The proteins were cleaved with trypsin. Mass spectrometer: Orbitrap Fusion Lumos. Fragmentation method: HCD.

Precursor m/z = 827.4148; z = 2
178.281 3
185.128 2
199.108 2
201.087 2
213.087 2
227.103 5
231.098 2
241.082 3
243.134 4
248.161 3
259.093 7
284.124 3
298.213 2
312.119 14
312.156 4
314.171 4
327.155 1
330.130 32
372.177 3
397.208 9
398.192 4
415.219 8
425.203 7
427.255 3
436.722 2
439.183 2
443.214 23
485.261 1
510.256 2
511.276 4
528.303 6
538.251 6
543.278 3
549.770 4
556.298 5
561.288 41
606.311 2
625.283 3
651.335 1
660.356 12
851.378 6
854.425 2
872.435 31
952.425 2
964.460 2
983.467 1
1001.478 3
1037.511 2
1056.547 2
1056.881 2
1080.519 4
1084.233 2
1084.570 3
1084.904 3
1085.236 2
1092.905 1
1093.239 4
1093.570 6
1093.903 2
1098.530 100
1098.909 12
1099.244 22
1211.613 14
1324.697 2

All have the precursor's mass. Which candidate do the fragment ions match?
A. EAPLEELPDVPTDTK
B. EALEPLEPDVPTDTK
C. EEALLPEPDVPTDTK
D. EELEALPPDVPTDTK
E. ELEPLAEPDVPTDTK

C
Matched b and y ion counts: 6 for A, 11 for B, 15 for C, 7 for D and 8 for E.

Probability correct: 0.99
Peaks accounted for: int. AL 185.128 | int. PT 199.108 | int. EA 201.087 | int. PD 213.087 | int. PE 227.103 | a2 231.098 | b2-H2O 241.082 | y2 248.161 | b2 259.093 | int. ALL 298.213 | b3-H2O 312.119 | int. PDV 312.156 | int. EAL 314.171 | b3 330.130 | a4 415.219 | b4-H2O 425.203 | int. EALL 427.255 | y8++ 436.722 | int. PEPD 439.183 | b4 443.214 | int. PDVPT 510.256 | a5 528.303 | int. PEPDV 538.251 | y5-H2O 543.278 | y10++ 549.770 | b5 556.298 | y5 561.288 | y11++ 606.311 | int. PDVPTD 625.283 | y6 660.356 | y8-H2O 854.425 | y8 872.435 | y9-H2O 983.467 | y9 1001.478 | y10-H2O 1080.519 | y10 1098.530 | y11 1211.613 | y12 1324.697